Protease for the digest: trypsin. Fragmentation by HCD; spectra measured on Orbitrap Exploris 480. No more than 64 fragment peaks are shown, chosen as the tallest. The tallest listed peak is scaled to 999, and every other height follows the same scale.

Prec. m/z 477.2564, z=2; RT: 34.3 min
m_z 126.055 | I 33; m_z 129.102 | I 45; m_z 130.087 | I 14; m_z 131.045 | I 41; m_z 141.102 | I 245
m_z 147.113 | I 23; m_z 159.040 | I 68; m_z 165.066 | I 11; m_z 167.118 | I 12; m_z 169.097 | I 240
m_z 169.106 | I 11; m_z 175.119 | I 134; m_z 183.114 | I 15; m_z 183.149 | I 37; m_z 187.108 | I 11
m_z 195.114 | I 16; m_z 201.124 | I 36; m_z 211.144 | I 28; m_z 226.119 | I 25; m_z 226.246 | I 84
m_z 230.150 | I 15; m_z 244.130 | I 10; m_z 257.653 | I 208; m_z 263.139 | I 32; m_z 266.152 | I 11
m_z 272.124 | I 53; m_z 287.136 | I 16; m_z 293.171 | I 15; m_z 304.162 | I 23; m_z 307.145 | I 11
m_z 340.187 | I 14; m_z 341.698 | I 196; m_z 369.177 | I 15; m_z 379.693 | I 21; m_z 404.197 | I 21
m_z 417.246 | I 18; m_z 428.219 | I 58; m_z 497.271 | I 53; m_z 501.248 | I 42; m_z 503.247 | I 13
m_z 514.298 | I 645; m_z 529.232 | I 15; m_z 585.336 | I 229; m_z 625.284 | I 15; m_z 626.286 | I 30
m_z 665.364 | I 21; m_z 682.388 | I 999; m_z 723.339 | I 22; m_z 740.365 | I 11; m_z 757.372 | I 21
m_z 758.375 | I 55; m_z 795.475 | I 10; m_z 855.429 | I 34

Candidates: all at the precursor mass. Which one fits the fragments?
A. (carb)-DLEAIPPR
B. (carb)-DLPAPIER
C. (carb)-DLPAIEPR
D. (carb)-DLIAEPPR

Selected: B, (carb)-DLPAPIER. Per candidate, the matched b and y ions number 6 for A, 13 for B, 11 for C and 6 for D.

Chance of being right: 0.90
Peak annotations: {"131.045": "a1", "141.102": "internal PA-CO", "159.040": "b1", "169.097": "internal PA", "175.119": "y1", "183.149": "internal LP-CO", "211.144": "internal LP", "244.130": "a2", "257.653": "y4^2+", "266.152": "internal PAP", "272.124": "b2", "287.136": "y2-NH3", "293.171": "y5^2+", "304.162": "y2", "340.187": "internal PIE", "341.698": "y6^2+", "369.177": "b3", "417.246": "y3", "497.271": "y4-NH3", "514.298": "y4", "585.336": "y5", "665.364": "y6-NH3", "682.388": "y6", "795.475": "y7"}